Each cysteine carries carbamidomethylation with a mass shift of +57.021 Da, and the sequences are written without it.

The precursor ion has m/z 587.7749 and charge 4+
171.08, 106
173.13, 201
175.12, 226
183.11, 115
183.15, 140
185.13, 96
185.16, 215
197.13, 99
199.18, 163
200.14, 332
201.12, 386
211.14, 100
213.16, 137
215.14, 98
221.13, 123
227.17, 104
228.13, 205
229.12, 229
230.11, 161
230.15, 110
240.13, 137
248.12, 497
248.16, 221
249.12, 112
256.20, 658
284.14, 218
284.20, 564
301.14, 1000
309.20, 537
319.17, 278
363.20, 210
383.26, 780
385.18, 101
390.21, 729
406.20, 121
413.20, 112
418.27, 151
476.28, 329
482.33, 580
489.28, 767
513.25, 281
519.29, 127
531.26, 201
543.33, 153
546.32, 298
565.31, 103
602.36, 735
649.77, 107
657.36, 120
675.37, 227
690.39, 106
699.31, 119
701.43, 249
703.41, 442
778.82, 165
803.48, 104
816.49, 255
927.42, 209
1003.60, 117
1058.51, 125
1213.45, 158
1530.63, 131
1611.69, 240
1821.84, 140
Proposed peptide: NPLSDPLYDCIFTVEGAGLTK with a calcium ion in place of two protons (+37.947 Da) (unlocalised)
Estimated confidence: uncertain, 40%
Could also be: none of these, uncertain, 60%
Ion assignments:
ion	m/z
y2+	248.16
y4+	418.27
y6+	546.32
y7+	675.37
y14+	1611.69
y16+	1821.84
b10+	1213.45
y2-H2O+	230.15
y4-NH3++	201.12
y7-H2O+	657.36

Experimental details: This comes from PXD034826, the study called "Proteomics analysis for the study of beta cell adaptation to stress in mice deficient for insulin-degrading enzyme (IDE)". Sample species: Mus musculus. Sample conditions: strain: NOD; material: pancreatic islets. The digestion used trypsin. MS used: timsTOF. Charge deconvolution was applied to those fragments whose charge was readable.